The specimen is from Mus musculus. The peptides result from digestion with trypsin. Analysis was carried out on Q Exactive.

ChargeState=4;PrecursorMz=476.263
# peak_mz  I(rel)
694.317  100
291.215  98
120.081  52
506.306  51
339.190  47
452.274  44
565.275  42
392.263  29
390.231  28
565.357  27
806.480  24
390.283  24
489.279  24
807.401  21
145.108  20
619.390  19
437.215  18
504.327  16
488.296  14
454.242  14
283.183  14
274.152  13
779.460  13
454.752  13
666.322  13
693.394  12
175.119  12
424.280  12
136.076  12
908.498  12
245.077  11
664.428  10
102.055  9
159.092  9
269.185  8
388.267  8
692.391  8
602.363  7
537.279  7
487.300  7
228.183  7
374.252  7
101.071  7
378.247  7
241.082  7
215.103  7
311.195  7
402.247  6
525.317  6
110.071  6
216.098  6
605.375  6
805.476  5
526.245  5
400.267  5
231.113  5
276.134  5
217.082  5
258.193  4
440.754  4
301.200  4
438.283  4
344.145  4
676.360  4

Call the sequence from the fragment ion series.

The precursor is at m/z 476.263, its charge is 4+, and its neutral mass is 1901.023 Da.

y series, read from the C-terminus, starting from water plus a proton (19.018):
y1 291.215: +272.197 = K(+144.10)
y2 390.283: +99.068 = V
y3 504.327: +114.044 = N
y4 605.375: +101.048 = T
Last y ion to whole peptide (MH+): 1296.66 = a stretch of undetermined residues

b series, reading in from the N-terminus, initial value a proton (1.007):
b2 339.190: +338.183 = a gap consistent with G + H, after taking off the terminal +144.10
b3 452.274: +113.084 = L/I
b4 565.357: +113.083 = L/I
b5 664.428: +99.071 = V
b6 779.460: +115.032 = D
b7 908.498: +129.038 = E

From b 908.498, y 605.375 and the neutral mass: 389.16 = a stretch of undetermined residues

These steps get as far as <gap 338.183>LLVDE<gap 389.16>TNVK(itraq4), leaving the gaps open. I and L are not distinguished.

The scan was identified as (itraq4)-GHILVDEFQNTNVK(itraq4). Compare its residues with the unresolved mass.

338.183 Da is (itraq4)-GH, whose residues add up to 338.182.
389.16 Da is FQN, whose residues add up to 389.170.
Its calculated mass is 1901.025 Da, and the precursor gives 1901.023.

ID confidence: 99%
Ion assignments: [(101.071, "Imm-Q"), (102.055, "Imm-E"), (110.071, "Imm-H"), (120.081, "Imm-F"), (145.108, "intact tag"), (215.103, "internal-VD"), (216.098, "internal-NT"), (217.082, "internal-DE-CO"), (245.077, "internal-DE"), (276.134, "internal-FQ"), (283.183, "b4++"), (291.215, "y1"), (311.195, "a2"), (339.190, "b2"), (344.145, "internal-VDE"), (390.231, "b6++"), (390.283, "y2"), (424.280, "a3"), (452.274, "b3"), (454.752, "b7++"), (487.300, "y3-NH3"), (504.327, "y3"), (565.357, "b4"), (605.375, "y4"), (664.428, "b5"), (779.460, "b6"), (908.498, "b7")]